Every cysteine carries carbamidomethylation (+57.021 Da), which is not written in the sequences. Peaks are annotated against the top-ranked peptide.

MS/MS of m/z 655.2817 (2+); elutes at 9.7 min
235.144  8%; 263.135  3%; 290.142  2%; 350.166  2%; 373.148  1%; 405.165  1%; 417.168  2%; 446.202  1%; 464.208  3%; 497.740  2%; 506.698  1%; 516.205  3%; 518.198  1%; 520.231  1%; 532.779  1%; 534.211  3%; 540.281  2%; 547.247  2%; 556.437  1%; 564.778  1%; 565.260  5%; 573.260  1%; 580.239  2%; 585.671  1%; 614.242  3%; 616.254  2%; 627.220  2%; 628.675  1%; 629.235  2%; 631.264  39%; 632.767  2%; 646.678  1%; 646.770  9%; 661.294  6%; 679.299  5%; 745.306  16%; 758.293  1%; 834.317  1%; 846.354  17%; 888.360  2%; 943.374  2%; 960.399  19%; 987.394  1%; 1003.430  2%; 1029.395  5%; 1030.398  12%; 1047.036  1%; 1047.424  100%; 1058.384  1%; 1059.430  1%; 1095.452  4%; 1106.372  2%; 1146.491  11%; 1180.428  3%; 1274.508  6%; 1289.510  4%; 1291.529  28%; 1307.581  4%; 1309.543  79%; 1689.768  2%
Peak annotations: 290.142 [y2] | 405.165 [y3] | 534.211 [y4] | 631.264 [y5] | 745.306 [y6] | 846.354 [y7] | 960.399 [y8] | 1047.424 [y9] | 1146.491 [y10] | 263.135 [b2] | 350.166 [b3] | 464.208 [b4] | 565.260 [b5] | 679.299 [b6] | 516.205 [y4-H2O] | 614.242 [y5-NH3] | 943.374 [y8-NH3] | 1029.395 [y9-H2O] | 1030.398 [y9-NH3] | 446.202 [b4-H2O] | 547.247 [b5-H2O] | 661.294 [b6-H2O] | 888.360 [b8-NH3] | 235.144 [a2] | 646.770 [precursor-NH3 2+] | 417.168 [int. SNTN]
Leading candidate: YVSNTNPEDDR
Certainty: very strong
Calculated mass: 1308.5582 Da
Precursor error: -7.2 ppm
Share of listed intensity explained: 63%
Bonds covered: 9 of 10
Source protein: NADH dehydrogenase [ubiquinone] iron-sulfur protein 5 (PDIGIT_LOCUS6102, A0A9W4XPW6)
Residues: 24-34
Organism: Periconia digitata
Measured neutral mass: 1308.549 Da
Cleavage: one end was not made by the enzyme
Order not fixed by the main ion series: D10-R11

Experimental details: Origin (species): Periconia digitata. Digested with trypsin. MS instrument: timsTOF Pro.